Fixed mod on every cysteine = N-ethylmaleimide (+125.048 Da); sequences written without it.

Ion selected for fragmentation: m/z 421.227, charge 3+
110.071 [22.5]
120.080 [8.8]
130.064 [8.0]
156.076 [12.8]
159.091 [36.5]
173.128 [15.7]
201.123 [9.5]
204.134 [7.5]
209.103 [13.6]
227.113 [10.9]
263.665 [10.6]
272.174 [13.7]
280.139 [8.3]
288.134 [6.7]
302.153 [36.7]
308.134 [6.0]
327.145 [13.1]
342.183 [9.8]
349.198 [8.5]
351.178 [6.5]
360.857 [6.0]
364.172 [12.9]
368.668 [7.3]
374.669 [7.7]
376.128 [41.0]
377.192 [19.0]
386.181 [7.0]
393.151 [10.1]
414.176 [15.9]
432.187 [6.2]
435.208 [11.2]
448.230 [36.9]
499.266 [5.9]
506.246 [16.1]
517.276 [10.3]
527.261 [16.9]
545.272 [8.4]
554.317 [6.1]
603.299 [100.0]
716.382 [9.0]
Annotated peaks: y(2) +GK at 204.134, b(4) at 554.317, b(5)(2+) +E at 342.183, imm. H at 110.071, imm. F at 120.080
Candidate peptides: {"IRFHEFIDGK": "probable"}
PTMs: none
Chemical formula: C59H88N16O15
Monoisotopic mass: 1260.6615 Da
Matched intensity: 9%
Bonds covered: 3 of 9
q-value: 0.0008

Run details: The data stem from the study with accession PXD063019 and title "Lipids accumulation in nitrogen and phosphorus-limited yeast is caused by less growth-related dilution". The study covers Yarrowia lipolytica and Rhodotorula toruloides. Recorded for this sample: strain: IFO0880; material: cells; method: label-free data-dependent acquisition, Orbitrap Fusion Lumos. The proteins had been digested by trypsin. MS/MS fragmentation: HCD.